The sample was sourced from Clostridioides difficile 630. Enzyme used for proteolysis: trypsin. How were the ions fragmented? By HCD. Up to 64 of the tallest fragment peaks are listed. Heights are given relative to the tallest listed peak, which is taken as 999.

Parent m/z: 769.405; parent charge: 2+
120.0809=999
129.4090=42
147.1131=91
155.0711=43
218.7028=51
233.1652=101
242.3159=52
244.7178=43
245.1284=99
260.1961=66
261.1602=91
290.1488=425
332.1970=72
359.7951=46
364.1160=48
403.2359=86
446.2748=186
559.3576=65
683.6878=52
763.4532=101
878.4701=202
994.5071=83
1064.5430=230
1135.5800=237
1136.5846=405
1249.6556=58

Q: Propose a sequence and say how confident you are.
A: AAFLAADN[Deamidated]GFLWIK 0.98

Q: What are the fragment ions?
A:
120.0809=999 [imm. F]
129.4090=42 [n/a]
147.1131=91 [y1]
155.0711=43 [n/a]
218.7028=51 [n/a]
233.1652=101 [int FL-CO]
242.3159=52 [n/a]
244.7178=43 [n/a]
245.1284=99 [n/a]
260.1961=66 [y2]
261.1602=91 [int FL]
290.1488=425 [b3]
332.1970=72 [int AFL]
359.7951=46 [n/a]
364.1160=48 [n/a]
403.2359=86 [b4]
446.2748=186 [y3]
559.3576=65 [y4]
683.6878=52 [n/a]
763.4532=101 [y6]
878.4701=202 [y7]
994.5071=83 [n/a]
1064.5430=230 [y9]
1135.5800=237 [y10]
1136.5846=405 [n/a]
1249.6556=58 [n/a]

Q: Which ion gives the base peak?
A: m/z 120.0809 corresponds to imm. F, i.e. the immonium ion of phenylalanine.

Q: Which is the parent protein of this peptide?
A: Sporulation membrane protein SpoIIIJ (oxaA1, Q181T0), residues 121 to 134.

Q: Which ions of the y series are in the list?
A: y1, y2, y3, y4, y6, y7, y9 and y10.